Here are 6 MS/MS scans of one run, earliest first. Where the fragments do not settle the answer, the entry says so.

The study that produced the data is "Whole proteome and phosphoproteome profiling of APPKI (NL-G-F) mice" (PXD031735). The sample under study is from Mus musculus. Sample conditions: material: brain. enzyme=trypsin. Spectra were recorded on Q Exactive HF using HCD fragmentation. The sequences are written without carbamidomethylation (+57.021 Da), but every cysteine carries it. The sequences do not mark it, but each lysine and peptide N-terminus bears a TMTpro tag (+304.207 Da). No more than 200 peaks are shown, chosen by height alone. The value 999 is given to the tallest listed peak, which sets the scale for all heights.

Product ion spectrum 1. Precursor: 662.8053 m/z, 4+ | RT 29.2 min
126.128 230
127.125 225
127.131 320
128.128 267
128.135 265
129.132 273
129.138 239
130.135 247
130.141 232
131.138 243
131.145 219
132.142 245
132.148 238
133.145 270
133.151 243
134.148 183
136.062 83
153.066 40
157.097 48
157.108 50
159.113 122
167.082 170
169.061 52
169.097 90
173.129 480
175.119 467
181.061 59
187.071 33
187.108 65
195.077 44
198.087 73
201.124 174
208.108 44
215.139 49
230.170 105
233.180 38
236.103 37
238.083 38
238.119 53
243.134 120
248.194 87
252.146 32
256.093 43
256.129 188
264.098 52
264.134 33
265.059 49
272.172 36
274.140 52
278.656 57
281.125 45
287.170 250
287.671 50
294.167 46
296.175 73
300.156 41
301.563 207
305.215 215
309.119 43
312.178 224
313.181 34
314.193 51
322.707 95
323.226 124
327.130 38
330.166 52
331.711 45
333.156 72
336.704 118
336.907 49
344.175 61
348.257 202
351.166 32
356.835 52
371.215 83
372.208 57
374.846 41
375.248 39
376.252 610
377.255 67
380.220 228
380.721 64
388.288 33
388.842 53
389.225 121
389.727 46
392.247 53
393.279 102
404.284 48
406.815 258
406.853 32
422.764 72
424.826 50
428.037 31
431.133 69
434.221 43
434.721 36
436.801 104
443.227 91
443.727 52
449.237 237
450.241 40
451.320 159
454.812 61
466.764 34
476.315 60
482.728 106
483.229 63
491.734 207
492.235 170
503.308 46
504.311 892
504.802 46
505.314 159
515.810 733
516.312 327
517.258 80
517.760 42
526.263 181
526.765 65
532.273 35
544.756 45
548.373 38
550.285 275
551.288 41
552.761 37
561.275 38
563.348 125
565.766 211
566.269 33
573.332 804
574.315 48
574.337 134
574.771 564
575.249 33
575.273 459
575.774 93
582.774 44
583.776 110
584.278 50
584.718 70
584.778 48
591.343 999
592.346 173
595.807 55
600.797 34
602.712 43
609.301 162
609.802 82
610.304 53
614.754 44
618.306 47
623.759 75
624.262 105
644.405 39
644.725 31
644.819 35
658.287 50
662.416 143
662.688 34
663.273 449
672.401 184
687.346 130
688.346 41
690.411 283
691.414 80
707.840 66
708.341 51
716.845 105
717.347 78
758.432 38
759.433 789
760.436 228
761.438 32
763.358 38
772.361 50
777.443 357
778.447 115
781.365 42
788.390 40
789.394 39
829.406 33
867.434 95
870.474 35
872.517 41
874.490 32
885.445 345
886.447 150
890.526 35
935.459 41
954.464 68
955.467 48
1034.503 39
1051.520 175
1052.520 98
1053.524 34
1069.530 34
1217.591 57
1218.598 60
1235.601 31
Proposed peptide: AQSVSLEGSAPS[Phospho]PS[Phospho]PTHTHHR at M+1
Posterior probability: 85%
Other contenders: AQSVSLEGS[Phospho]APSPS[Phospho]PTHTHHR at M+1 (confidence 15%)
From protein: RAS guanyl-releasing protein 2 (Rasgrp2, Q9QUG9)
Protein's organism: Mus musculus
Order taken from the database: E7-S12, P13-S14
Peak annotations (first sequence):
591.34	b3+
504.31	b2+
573.33	b3-H2O+
759.43	b5-H2O+
376.25	b1+
173.13	int(SL-CO)
175.12	y1+
777.44	b5+
885.45	y7+
127.13	reporter ion
690.41	b4+
550.29	y4+
129.13	reporter ion
133.15	reporter ion
128.13	reporter ion
128.14	reporter ion
130.14	reporter ion
132.14	reporter ion
131.14	reporter ion
133.15	reporter ion
129.14	reporter ion
132.15	reporter ion
449.24	y3+
130.14	reporter ion
126.13	reporter ion
760.44	b5-H2O+ iso1
127.13	reporter ion
312.18	y2+
131.15	reporter ion
305.22	cleaved tag
348.26	a1+
256.13	int(SAP)
672.40	b4-H2O+
134.15	reporter ion
526.26	y9-H3PO4++
1051.52	y9-H3PO4+
201.12	int(SL)
592.35	b3+ iso1
505.31	b2+ iso1
886.45	y7+ iso1
662.42	a4+
574.34	b3-H2O+ iso1
687.35	y5+
563.35	a3+
159.11	int(SV-CO)
243.13	int(LE)
778.45	b5+ iso1
624.26	y16+++
1052.52	y9-H3PO4+ iso1
867.43	y7-H2O+
443.23	y7++
169.10	int(AP)
691.41	b4+ iso1
954.46	y8-H3PO4+
377.26	b1+ iso1
526.77	y9-H3PO4++ iso1
187.11	int(SV)
344.18	y5++
476.32	a2+
238.12	int(SAP-H2O)
443.73	y7++ iso1
169.06	int(EG-H2O)
330.17	int(SLE)
274.14	int(SVS)
157.11	y1-H2O+
265.06	int(PS[Phospho])
215.14	int(LE-CO)
574.32	b3-NH3+
955.47	y8-H3PO4+ iso1
294.17	y2-H2O+
434.22	y7-H2O++
872.52	b6-H2O+
551.29	y4+ iso1
300.16	int(LEG)
688.35	y5+ iso1
788.39	y6+
450.24	y3+ iso1
789.39	y6+ iso1
434.72	y7-H2O++ iso1
532.27	y4-H2O+
890.53	b6+
313.18	y2+ iso1
1053.52	y9-H3PO4+ iso2
575.25	y9++
187.07	int(EG)
761.44	b5-H2O+ iso2

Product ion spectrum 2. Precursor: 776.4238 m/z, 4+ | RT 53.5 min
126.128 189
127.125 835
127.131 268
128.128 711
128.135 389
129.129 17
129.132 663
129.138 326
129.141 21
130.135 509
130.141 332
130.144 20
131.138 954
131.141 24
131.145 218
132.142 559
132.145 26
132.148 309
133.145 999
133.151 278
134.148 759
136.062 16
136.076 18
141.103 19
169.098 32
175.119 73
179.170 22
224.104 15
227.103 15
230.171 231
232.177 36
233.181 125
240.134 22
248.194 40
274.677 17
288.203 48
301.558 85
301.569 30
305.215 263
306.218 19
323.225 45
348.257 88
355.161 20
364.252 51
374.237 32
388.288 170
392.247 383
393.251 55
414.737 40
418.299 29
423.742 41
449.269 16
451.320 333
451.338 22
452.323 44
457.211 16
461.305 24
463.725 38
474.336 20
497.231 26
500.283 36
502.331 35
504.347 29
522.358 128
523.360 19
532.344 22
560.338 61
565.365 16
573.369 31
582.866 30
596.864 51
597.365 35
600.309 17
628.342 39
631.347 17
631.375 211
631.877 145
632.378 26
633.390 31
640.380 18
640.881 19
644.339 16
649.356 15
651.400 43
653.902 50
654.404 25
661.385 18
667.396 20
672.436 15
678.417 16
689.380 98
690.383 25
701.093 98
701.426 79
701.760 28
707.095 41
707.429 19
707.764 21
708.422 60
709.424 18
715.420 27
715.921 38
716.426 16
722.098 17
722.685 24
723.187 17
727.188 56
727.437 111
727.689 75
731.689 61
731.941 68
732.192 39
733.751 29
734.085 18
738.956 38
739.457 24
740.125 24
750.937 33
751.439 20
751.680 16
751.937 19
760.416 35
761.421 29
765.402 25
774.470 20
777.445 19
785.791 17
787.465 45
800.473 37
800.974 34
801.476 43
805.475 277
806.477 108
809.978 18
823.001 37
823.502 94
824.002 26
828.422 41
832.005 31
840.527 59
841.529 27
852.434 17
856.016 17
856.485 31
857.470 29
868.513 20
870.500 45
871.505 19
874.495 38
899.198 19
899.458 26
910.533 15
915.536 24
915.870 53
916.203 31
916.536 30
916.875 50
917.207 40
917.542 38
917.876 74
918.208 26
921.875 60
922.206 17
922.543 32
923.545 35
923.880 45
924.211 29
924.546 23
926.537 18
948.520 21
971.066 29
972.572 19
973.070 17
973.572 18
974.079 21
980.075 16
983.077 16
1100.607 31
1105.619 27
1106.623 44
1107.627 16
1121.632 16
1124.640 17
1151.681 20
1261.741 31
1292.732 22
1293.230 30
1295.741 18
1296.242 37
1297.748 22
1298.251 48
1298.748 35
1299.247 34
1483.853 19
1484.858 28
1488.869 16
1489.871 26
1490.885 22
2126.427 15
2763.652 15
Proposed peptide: SPAEAKS[Phospho]PAAVKS[Phospho]PGEAK at M+1
Posterior probability: 99%
From protein: Neurofilament heavy polypeptide (Nefh, P19246)
Protein's organism: Mus musculus
Order taken from the database: P2-A3, S7-S13
Peak annotations:
133.15	reporter ion
131.14	reporter ion
127.13	reporter ion
134.15	reporter ion
128.13	reporter ion
129.13	reporter ion
132.14	reporter ion
130.14	reporter ion
128.14	reporter ion
392.25	b1+
451.32	y1+
130.14	reporter ion
129.14	reporter ion
132.15	reporter ion
133.15	reporter ion
805.48	y5+
127.13	reporter ion
305.22	cleaved tag
131.15	reporter ion
631.38	b7-H3PO4++
126.13	reporter ion
631.88	b7-H3PO4++ iso1
522.36	y2+
806.48	y5+ iso1
689.38	b4+
823.50	y11-H3PO4++ iso1
560.34	b3+
708.42	y4+
393.25	b1+ iso1
596.86	b6++
364.25	a1+
653.90	y7-H3PO4++
787.47	y5-H2O+
452.32	y1+ iso1
651.40	y3+
801.48	int(PAEAK)
738.96	y9-H3PO4++
874.50	y6-H3PO4+
715.92	b9-H3PO4++ iso1
800.47	b11-H3PO4++
823.00	y11-H3PO4++
597.37	b6++ iso1
760.42	b5+
800.97	b11-H3PO4++ iso1
750.94	b10-H3PO4++
1261.74	b7-H3PO4+
633.39	y3-H2O+
761.42	b5+ iso1
504.35	y2-H2O+
715.42	b9-H3PO4++
824.00	y11-H3PO4++ iso2
132.15	reporter ion
632.38	b7-H3PO4++ iso2
654.40	y7-H3PO4++ iso1
690.38	b4+ iso1
131.14	reporter ion
461.31	a2+
739.46	y9-H3PO4++ iso1
240.13	int(PAA)
532.34	a3+
129.14	reporter ion
355.16	int(PGEA)
774.47	y10-H3PO4++
130.14	reporter ion
751.44	b10-H3PO4++ iso1
306.22	cleaved tag iso1
523.36	y2+ iso1
751.94	p-H3PO4++++ iso1
709.42	y4+ iso1
661.39	a4+
129.13	reporter ion
716.43	b9-H3PO4++ iso2
751.68	p-H3PO4++++

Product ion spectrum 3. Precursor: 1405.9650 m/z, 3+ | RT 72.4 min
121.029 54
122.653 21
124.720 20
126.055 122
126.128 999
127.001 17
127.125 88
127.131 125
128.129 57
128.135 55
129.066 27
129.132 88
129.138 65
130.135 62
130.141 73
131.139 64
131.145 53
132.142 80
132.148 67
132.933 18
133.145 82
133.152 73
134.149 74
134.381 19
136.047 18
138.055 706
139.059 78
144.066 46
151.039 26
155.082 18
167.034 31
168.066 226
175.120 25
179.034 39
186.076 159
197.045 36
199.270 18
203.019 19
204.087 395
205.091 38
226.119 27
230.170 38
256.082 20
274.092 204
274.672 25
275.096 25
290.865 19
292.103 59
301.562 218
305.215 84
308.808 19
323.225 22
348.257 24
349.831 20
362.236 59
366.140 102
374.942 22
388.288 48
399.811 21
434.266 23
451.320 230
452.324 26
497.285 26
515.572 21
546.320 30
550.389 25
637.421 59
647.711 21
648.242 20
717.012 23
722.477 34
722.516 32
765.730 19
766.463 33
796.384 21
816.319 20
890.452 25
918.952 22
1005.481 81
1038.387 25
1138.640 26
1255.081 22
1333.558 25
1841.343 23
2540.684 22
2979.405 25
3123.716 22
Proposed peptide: GPSSQEDESGGLEDSPDRGACST[Phospho]PEM[Oxidation]PQFESVK at M+1
Posterior probability: 35%
Other contenders: GPSSQEDESGGLEDS[Phospho]PDRGACSTPEM[Oxidation]PQFESVK at M+1 (confidence 25%); GPSSQEDES[Phospho]GGLEDSPDRGACSTPEM[Oxidation]PQFESVK at M+1 (confidence 15%); GPSSQEDESGGLEDSPDRGACS[Phospho]TPEM[Oxidation]PQFESVK at M+1 (confidence 10%)
From protein: Band 4.1-like protein 1 (Epb41l1, Q9Z2H5)
Protein's organism: Mus musculus
Peak annotations (first sequence):
126.13	reporter ion
451.32	y1+
127.13	reporter ion
127.13	reporter ion
129.13	reporter ion
305.22	cleaved tag
133.15	reporter ion
1005.48	b7+
132.14	reporter ion
134.15	reporter ion
133.15	reporter ion
130.14	reporter ion
132.15	reporter ion
129.14	reporter ion
131.14	reporter ion
130.14	reporter ion
362.24	b1+
637.42	y3+
128.13	reporter ion
128.14	reporter ion
131.15	reporter ion
766.46	y4+
546.32	b3+
1138.64	y7+
452.32	y1+ iso1
890.45	b6+
550.39	y2+

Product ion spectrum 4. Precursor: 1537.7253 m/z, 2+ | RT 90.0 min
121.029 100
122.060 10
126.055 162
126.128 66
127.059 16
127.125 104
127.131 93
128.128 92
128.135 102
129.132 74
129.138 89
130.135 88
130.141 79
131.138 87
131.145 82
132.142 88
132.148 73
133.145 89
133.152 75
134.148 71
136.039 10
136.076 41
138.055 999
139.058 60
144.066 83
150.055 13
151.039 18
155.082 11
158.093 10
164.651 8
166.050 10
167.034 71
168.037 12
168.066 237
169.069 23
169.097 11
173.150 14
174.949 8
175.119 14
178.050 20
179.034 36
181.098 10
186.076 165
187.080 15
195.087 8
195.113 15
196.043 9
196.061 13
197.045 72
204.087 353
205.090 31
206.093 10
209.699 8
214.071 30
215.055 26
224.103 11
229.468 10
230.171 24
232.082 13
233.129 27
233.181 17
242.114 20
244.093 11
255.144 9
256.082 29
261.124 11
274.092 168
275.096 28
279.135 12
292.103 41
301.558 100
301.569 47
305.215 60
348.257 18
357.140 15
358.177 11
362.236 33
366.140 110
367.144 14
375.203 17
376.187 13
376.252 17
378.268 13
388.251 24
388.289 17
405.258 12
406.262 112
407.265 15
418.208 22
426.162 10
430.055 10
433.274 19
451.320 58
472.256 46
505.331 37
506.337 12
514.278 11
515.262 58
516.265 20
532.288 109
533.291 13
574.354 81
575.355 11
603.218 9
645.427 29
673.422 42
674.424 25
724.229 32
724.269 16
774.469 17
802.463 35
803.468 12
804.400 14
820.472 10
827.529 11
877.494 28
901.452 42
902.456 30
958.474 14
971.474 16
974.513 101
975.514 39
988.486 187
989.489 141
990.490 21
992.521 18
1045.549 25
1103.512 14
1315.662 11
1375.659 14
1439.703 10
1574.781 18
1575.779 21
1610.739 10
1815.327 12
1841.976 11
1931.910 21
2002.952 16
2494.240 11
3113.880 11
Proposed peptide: TVSVEGDAPGS[Phospho]DLSTAVDSPGSQPPYR at M+1
Posterior probability: 80%
Peak annotations:
988.49	y9+
989.49	y9+ iso1
406.26	b1+
532.29	y4+
127.13	reporter ion
128.14	reporter ion
974.51	b7-H2O+
127.13	reporter ion
128.13	reporter ion
133.15	reporter ion
129.14	reporter ion
130.14	reporter ion
132.14	reporter ion
131.14	reporter ion
131.15	reporter ion
574.35	b3-H2O+
130.14	reporter ion
133.15	reporter ion
129.13	reporter ion
132.15	reporter ion
134.15	reporter ion
126.13	reporter ion
305.22	cleaved tag
515.26	y4-NH3+
673.42	b4-H2O+
901.45	y8+
136.08	immonium Y
975.51	b7-H2O+ iso1
505.33	b2+
802.46	b5-H2O+
902.46	y8+ iso1
877.49	b6+
674.42	b4-H2O+ iso1
1045.55	b8-H2O+
418.21	y3-NH3+
990.49	y9+ iso2
1575.78	y15+ iso1
516.27	y4-NH3+ iso1
242.11	int(SPG)
1574.78	y15+
992.52	b7+
357.14	int(DSPG)
407.27	b1+ iso1
1103.51	y10+
175.12	y1+
804.40	y7+
533.29	y4+ iso1
378.27	a1+
803.47	b5-H2O+ iso1
506.34	b2+ iso1
514.28	y4-H2O+
358.18	int(PPY)
244.09	int(GDA)
575.36	b3-H2O+ iso1
224.10	int(SPG-H2O)
820.47	b5+
158.09	y1-NH3+

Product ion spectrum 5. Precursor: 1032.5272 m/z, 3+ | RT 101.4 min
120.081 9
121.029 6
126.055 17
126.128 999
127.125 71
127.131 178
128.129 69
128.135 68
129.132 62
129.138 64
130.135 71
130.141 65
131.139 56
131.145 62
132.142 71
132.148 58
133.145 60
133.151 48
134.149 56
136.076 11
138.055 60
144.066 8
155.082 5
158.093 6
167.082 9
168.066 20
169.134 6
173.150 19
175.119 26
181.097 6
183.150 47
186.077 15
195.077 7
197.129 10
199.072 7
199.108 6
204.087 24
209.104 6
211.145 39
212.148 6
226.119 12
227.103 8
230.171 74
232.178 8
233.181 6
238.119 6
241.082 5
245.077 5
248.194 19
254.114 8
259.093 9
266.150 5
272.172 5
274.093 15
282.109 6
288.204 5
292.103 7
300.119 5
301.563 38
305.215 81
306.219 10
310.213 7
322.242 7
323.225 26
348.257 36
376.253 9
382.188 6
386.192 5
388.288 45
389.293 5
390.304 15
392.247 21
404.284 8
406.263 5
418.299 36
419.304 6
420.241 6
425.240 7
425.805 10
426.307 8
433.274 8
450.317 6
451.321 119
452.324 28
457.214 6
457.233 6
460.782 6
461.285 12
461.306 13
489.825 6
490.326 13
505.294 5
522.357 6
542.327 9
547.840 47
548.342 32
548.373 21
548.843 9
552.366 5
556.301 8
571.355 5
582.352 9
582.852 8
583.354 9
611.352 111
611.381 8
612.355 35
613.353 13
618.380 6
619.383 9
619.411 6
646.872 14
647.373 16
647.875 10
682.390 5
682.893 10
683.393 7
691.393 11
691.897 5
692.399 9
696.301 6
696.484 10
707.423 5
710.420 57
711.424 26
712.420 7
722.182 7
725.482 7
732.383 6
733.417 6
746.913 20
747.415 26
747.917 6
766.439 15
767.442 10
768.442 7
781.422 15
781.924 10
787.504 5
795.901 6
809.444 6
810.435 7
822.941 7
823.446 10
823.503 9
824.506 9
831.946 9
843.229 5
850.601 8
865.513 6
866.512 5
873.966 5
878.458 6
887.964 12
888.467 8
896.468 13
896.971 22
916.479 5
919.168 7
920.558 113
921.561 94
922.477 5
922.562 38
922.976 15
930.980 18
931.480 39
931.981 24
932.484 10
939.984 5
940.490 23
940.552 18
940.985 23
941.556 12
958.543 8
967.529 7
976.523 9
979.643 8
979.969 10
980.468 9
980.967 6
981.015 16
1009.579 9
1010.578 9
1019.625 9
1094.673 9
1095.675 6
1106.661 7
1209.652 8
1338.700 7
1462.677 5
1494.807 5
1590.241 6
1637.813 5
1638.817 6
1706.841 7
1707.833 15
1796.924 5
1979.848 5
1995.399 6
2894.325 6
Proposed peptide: LKEDS[Phospho]EAES[Phospho]TESVPLVCK at M+2
Posterior probability: 55%
Other contenders: LKEDS[Phospho]EAEST[Phospho]ESVPLVCK at M+2 (confidence 30%)
From protein: Metabotropic glycine receptor (Gpr158, Q8C419)
Protein's organism: Mus musculus
Peak annotations (first sequence):
126.13	reporter ion
127.13	reporter ion
451.32	y1+
920.56	y5+
611.35	y2+
921.56	y5+ iso1
305.22	cleaved tag
130.14	reporter ion
132.14	reporter ion
127.13	reporter ion
128.13	reporter ion
128.14	reporter ion
130.14	reporter ion
129.14	reporter ion
131.15	reporter ion
129.13	reporter ion
133.15	reporter ion
132.15	reporter ion
710.42	y3+
131.14	reporter ion
134.15	reporter ion
133.15	reporter ion
547.84	b4++
922.56	y5+ iso2
418.30	b1+
612.36	y2+ iso1
548.34	b4++ iso1
452.32	y1+ iso1
711.42	y3+ iso1
747.42	b8-H3PO4++ iso1
746.91	b8-H3PO4++
647.37	b6-H3PO4++ iso1
390.30	a1+
646.87	b6-H3PO4++
613.35	y2+ iso2
490.33	b3++
461.29	y5++ iso1
682.89	b7-H3PO4++ iso1
425.81	b2++
647.88	b6-H3PO4++ iso2
306.22	cleaved tag iso1
582.35	b5-H3PO4++
823.50	y4+
824.51	y4+ iso1
1094.67	b4+
583.35	b5-H3PO4++ iso2
548.84	b4++ iso2
1019.63	y6+
582.85	b5-H3PO4++ iso1
979.64	b3+
850.60	b2+
426.31	b2++ iso1
1106.66	y7+
310.21	int(VPL)
683.39	b7-H3PO4++ iso2
795.90	b8++
747.92	b8-H3PO4++ iso2
419.30	b1+ iso1
1095.68	b4+ iso1
460.78	y5++
682.39	b7-H3PO4++

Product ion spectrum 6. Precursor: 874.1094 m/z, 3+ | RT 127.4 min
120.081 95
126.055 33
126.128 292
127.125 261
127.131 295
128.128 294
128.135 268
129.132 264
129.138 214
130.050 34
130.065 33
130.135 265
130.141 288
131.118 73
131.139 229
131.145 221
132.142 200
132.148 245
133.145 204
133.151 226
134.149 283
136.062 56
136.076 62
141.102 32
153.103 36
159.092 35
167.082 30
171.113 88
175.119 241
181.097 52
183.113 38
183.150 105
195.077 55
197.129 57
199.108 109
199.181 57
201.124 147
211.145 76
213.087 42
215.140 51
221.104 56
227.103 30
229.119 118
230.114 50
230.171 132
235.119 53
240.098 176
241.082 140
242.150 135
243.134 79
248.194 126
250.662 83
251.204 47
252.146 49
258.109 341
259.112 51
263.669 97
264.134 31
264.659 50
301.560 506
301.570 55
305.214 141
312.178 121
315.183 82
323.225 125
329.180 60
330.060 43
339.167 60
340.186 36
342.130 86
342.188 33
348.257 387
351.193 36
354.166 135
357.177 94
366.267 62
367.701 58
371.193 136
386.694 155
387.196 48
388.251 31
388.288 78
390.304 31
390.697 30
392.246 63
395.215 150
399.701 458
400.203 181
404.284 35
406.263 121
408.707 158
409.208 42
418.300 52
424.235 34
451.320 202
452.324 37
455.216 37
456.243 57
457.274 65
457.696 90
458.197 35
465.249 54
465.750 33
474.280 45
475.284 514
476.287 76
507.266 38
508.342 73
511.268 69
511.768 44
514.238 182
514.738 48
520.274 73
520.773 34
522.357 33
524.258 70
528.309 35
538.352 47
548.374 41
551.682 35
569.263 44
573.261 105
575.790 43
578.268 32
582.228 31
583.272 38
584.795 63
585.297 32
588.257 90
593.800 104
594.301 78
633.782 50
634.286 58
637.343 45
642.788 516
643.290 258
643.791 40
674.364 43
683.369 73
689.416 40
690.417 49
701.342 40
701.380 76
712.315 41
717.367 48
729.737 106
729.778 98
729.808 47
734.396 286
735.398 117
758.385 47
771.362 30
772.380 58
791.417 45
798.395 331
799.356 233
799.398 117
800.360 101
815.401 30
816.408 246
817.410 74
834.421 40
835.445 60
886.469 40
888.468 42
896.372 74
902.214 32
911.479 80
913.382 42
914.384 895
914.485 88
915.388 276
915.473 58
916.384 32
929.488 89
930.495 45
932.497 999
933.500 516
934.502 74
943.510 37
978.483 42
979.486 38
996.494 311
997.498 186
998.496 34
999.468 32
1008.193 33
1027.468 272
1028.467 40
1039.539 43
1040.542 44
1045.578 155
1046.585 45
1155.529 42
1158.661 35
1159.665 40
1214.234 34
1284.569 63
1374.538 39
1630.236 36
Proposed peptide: TS[Phospho]PEDLQELLLPTPLEM[Oxidation]HR at M+1
Posterior probability: 99%
From protein: Glutamate receptor interacting protein 2 (Grip2, G3XA20)
Protein's organism: Mus musculus
Order taken from the database: P3-E4, P12-T13, E16-M17
Peak annotations:
932.50	y8-CH4SO+
914.38	b5+
933.50	y8-CH4SO+ iso1
475.28	b2-H3PO4+
399.70	y6++
798.40	y6+
996.49	y8+
127.13	reporter ion
128.13	reporter ion
126.13	reporter ion
130.14	reporter ion
734.40	y6-CH4SO+
134.15	reporter ion
915.39	b5+ iso1
1027.47	b6+
128.14	reporter ion
130.14	reporter ion
129.13	reporter ion
127.13	reporter ion
816.41	b5-H3PO4+
132.15	reporter ion
175.12	y1+
799.36	b4+
131.14	reporter ion
133.15	reporter ion
131.15	reporter ion
129.14	reporter ion
133.15	reporter ion
132.14	reporter ion
997.50	y8+ iso1
400.20	y6++ iso1
1045.58	y9-CH4SO+
395.22	y3-CH4SO+
305.21	cleaved tag
371.19	int(LQE)
406.26	b1+
312.18	y2+
735.40	y6-CH4SO+ iso1
799.40	y6+ iso1
573.26	b2+
800.36	b4+ iso1
357.18	int(DLQ)
588.26	y4+
929.49	b6-H3PO4+
342.13	int(PED)
701.38	b4-H3PO4+
476.29	b2-H3PO4+ iso1
896.37	b5-H2O+
817.41	b5-H3PO4+ iso1
934.50	y8-CH4SO+ iso2
524.26	y4-CH4SO+
1284.57	b8+
835.45	y7-CH4SO+
367.70	y6-CH4SO++
930.50	b6-H3PO4+ iso1
1046.59	y9-CH4SO+ iso1
637.34	y5-CH4SO+
978.48	y8-H2O+
1155.53	b7+
712.32	int(PEDLQE)
1028.47	b6+ iso1
1159.67	y10-CH4SO+ iso1
701.34	y5+
583.27	int(PEDLQ)
979.49	y8-H2O+ iso1
455.22	int(PEDL)
340.19	int(PLE)
1158.66	y10-CH4SO+
998.50	y8+ iso2
999.47	a6+
916.38	b5+ iso2
390.70	y6-H2O++
771.36	a4+